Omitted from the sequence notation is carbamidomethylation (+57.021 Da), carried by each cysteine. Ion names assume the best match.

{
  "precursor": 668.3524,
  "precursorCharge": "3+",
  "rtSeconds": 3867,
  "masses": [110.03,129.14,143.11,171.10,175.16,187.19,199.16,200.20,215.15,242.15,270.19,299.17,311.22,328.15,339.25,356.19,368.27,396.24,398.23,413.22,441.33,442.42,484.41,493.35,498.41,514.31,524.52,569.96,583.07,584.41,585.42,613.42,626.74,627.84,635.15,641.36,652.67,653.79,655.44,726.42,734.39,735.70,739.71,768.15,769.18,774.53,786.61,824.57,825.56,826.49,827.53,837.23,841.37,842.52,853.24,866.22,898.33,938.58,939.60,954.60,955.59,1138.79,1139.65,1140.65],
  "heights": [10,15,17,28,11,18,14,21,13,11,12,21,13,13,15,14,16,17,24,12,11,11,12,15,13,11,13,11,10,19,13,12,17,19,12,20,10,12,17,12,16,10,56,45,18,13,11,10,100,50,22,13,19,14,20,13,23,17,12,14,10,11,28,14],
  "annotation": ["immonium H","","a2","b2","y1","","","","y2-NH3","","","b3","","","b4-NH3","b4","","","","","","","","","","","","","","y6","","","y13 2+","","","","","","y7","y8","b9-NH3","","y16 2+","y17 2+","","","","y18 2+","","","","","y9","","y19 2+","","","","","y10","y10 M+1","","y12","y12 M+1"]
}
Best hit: GLQGLGPGALGQLDAASGAHGR - firm
Molecular formula: C84H139N29O28
Theoretical neutral mass: 2002.0344 Da
Precursor error: +0.5 ppm
Share of listed intensity explained: 37%
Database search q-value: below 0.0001
Source protein: CCR4-Not complex component, Not1 protein (TGME49_291140, S8F3L0)
Location: 859-880
Species: Toxoplasma gondii

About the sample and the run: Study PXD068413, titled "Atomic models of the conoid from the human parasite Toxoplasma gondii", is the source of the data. The sample is from Toxoplasma gondii. The digesting enzyme was trypsin. Instrument = Orbitrap Eclipse. Low-resolution MS/MS; allow 0.5 m/z on fragment masses.